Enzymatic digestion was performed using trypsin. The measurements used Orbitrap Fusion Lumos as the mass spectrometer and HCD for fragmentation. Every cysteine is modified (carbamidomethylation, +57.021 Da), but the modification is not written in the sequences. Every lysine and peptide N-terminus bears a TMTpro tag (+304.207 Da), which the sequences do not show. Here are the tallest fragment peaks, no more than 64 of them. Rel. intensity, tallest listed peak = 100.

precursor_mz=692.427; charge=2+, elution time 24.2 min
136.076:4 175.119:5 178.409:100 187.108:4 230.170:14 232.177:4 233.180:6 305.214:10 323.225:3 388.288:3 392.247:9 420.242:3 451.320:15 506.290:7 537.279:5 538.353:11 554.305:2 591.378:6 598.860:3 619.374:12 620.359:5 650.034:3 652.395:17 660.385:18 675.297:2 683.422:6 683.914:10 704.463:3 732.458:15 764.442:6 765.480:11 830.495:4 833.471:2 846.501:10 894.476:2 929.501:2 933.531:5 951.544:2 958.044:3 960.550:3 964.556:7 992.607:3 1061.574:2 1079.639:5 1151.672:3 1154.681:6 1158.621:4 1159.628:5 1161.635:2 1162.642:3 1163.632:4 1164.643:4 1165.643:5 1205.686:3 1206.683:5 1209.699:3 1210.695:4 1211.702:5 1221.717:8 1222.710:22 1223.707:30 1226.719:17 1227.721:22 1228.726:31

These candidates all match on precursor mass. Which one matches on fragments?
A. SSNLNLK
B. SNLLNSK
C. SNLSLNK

The answer is B. Looking at matched b and y ions, we get 4 for A, 11 for B and 7 for C.

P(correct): 0.99
What each peak is: 305.214 (whole tag); 392.247 (b1); 451.320 (y1); 506.290 (b2); 538.353 (y2); 591.378 (a3); 619.374 (b3); 652.395 (y3); 683.422 (p-18(2+)); 683.914 (p-17(2+)); 704.463 (a4); 732.458 (b4); 765.480 (y4); 846.501 (b5); 933.531 (b6); 992.607 (y6)